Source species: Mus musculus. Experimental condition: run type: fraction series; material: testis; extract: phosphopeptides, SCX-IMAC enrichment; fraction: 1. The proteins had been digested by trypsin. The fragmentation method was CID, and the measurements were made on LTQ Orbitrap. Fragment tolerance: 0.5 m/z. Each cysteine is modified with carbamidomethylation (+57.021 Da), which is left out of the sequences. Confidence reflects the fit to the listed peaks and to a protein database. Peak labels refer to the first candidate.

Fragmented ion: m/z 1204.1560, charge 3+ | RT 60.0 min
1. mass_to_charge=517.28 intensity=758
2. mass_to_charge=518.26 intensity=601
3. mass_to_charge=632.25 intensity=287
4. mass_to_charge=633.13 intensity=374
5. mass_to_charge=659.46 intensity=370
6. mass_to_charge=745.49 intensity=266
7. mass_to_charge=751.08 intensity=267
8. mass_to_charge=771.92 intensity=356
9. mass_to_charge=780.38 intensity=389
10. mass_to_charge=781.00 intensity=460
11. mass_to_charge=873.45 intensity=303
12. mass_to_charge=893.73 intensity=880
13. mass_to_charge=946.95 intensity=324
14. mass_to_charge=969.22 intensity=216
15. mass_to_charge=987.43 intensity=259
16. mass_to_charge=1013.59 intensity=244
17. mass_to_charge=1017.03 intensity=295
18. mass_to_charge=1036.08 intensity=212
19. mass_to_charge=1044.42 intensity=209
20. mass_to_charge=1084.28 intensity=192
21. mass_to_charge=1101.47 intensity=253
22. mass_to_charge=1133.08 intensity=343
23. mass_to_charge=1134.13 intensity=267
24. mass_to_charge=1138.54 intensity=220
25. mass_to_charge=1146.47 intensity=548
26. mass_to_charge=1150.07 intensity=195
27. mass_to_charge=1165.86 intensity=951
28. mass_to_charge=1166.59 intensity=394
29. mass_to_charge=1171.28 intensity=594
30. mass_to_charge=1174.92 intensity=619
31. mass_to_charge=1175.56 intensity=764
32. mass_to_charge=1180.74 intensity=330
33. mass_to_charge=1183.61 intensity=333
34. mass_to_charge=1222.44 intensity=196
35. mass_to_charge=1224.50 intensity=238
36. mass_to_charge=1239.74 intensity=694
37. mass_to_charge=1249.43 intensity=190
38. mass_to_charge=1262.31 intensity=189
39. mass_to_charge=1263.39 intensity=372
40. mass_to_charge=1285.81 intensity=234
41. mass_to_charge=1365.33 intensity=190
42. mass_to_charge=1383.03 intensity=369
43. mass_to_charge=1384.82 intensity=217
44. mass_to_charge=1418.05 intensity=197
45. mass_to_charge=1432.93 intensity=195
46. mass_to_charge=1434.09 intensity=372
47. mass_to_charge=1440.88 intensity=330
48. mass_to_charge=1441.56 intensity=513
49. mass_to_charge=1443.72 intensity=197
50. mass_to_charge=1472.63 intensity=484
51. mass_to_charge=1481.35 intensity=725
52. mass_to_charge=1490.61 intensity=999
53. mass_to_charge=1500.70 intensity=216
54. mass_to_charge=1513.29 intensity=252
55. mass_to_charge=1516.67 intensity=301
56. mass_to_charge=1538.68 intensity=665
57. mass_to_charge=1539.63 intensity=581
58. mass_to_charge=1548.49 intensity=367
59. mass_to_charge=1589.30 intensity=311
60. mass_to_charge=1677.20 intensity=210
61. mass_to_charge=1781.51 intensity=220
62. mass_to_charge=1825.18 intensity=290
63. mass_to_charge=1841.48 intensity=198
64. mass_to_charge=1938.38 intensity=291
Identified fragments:
517.28  y5
632.25  y6
633.13  b6-H3PO4
745.49  y7
780.38  y14++
873.45  y8
893.73  y16++
987.43  y9
1044.42  b9-H2O
1084.28  b19++
1146.47  y20++
1171.28  precursor-H3PO4+++
1174.92  y21++
1239.74  y22++
1262.31  b11
1383.03  y25++
1384.82  b25-H3PO4++
1440.88  y26++
1481.35  b26-H2O++
1538.68  b27-H2O++
1589.30  y29-H3PO4++
Proposed peptide: APS[Phospho]S[Phospho]DLDTDAEGDDFELLDQSELNQLDPASSR
Estimated probability: 65%
Lower-ranked matches: APS[Phospho]SDLDT[Phospho]DAEGDDFELLDQSELNQLDPASSR, probability 15%; APSS[Phospho]DLDT[Phospho]DAEGDDFELLDQSELNQLDPASSR, probability 15%
From protein: Reticulophagy regulator 3 (Retreg3, Q9CQV4)
Organism: Mus musculus
Observed mass: 3609.446 Da